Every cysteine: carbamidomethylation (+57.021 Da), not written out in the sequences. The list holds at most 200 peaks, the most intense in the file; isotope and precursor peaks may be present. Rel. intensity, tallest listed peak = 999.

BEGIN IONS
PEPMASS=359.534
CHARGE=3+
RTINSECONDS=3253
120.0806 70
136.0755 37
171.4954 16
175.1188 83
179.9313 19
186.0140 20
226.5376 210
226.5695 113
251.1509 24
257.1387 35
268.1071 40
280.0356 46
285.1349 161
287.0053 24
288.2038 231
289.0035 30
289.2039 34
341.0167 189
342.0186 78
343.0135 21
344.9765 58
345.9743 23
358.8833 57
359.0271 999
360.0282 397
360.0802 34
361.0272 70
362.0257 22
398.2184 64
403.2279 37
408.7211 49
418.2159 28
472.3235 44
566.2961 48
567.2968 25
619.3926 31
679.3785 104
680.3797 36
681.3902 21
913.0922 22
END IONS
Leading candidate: LFHIYDIR
Assignment confidence: very strong
Modified residues: none; Chemical formula: C52H77N13O12; Theoretical neutral mass: 1075.5815 Da; Order taken from the database: L1-F2
Explained peaks: imm F 120.08; imm Y 136.08; y1 175.12; y2 288.20; y2 isotope 289.20; b3 398.22; y3 403.23; y6²⁺ 408.72; y4 566.30; y4 isotope 567.30; y5 679.38; y5 isotope 680.38

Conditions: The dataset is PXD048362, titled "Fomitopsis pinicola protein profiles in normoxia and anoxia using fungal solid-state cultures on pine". Organism(s): Fomitopsis pinicola. For digestion, trypsin was used. Mass spectrometer: Orbitrap Exploris 480.